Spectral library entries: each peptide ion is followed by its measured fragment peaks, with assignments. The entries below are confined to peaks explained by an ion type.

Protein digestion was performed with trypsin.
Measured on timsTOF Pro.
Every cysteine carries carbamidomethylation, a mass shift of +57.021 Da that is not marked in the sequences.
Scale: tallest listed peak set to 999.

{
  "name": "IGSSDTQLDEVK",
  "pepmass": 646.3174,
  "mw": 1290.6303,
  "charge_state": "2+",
  "msms": [
  {"mz": 1178.5404, "y": 999, "ion": "y_11"},
  {"mz": 1122.5292, "y": 535, "ion": "y_10 iso1"},
  {"mz": 1121.5264, "y": 455, "ion": "y_10"},
  {"mz": 1034.4948, "y": 722, "ion": "y_9"},
  {"mz": 1016.4713, "y": 449, "ion": "y_9-H2O"},
  {"mz": 947.4589, "y": 557, "ion": "y_8"},
  {"mz": 832.4288, "y": 512, "ion": "y_7"},
  {"mz": 731.3868, "y": 385, "ion": "y_6"},
  {"mz": 689.2982, "y": 202, "ion": "b_7"},
  {"mz": 637.3104, "y": 258, "ion": "precursor-H2O++"},
  {"mz": 603.3326, "y": 390, "ion": "y_5"},
  {"mz": 589.7776, "y": 265, "ion": "y_11++"},
  {"mz": 552.7618, "y": 415, "ion": "y_10-NH3++"},
  {"mz": 543.2397, "y": 217, "ion": "b_6-H2O"},
  {"mz": 508.7345, "y": 369, "ion": "y_9-H2O++"},
  {"mz": 490.2412, "y": 478, "ion": "y_4"},
  {"mz": 465.7179, "y": 360, "ion": "y_8-NH3++"},
  {"mz": 357.2184, "y": 215, "ion": "y_3-H2O"},
  {"mz": 357.1943, "y": 258, "ion": "y_6-H2O++"},
  {"mz": 327.1630, "y": 227, "ion": "b_4-H2O"}
]
}
How sure: 99%

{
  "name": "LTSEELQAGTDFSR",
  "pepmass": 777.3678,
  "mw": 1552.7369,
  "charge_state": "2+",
  "msms": [
  {"mz": 1339.6134, "y": 96, "ion": "y_12"},
  {"mz": 1123.5232, "y": 168, "ion": "y_10"},
  {"mz": 994.4825, "y": 344, "ion": "y_9"},
  {"mz": 881.4011, "y": 672, "ion": "y_8"},
  {"mz": 872.4307, "y": 146, "ion": "b_8"},
  {"mz": 864.3948, "y": 87, "ion": "y_8-NH3"},
  {"mz": 801.4117, "y": 117, "ion": "b_7"},
  {"mz": 753.3438, "y": 999, "ion": "y_7"},
  {"mz": 682.3042, "y": 782, "ion": "y_6"},
  {"mz": 673.3265, "y": 129, "ion": "b_6"},
  {"mz": 670.3088, "y": 210, "ion": "y_12++"},
  {"mz": 655.3162, "y": 127, "ion": "b_6-H2O"},
  {"mz": 625.2892, "y": 206, "ion": "y_5"},
  {"mz": 560.2493, "y": 222, "ion": "b_5"},
  {"mz": 542.2381, "y": 147, "ion": "b_5-H2O"},
  {"mz": 532.2560, "y": 87, "ion": "a_5"},
  {"mz": 524.2426, "y": 169, "ion": "y_4"},
  {"mz": 431.2106, "y": 187, "ion": "b_4"},
  {"mz": 364.1498, "y": 84, "ion": "TDF internal"}
]
}
How sure: 99%

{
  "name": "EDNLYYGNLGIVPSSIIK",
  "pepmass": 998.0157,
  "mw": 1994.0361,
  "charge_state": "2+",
  "msms": [
  {"mz": 1523.8577, "y": 121, "ion": "y_14"},
  {"mz": 1360.7726, "y": 133, "ion": "y_13"},
  {"mz": 1334.6141, "y": 80, "ion": "b_12-NH3"},
  {"mz": 1140.7002, "y": 87, "ion": "y_11"},
  {"mz": 1065.4485, "y": 71, "ion": "b_9-NH3"},
  {"mz": 1026.6530, "y": 86, "ion": "y_10"},
  {"mz": 989.5051, "y": 356, "ion": "precursor-NH3++"},
  {"mz": 913.5634, "y": 510, "ion": "y_9"},
  {"mz": 875.9822, "y": 171, "ion": "y_16++"},
  {"mz": 856.5361, "y": 91, "ion": "y_8"},
  {"mz": 798.3306, "y": 107, "ion": "b_6"},
  {"mz": 743.4730, "y": 76, "ion": "y_7"},
  {"mz": 644.3884, "y": 999, "ion": "y_6"},
  {"mz": 472.2018, "y": 185, "ion": "b_4"},
  {"mz": 454.1857, "y": 102, "ion": "b_4-H2O"},
  {"mz": 341.1058, "y": 107, "ion": "b_3-H2O"}
]
}
How sure: 99%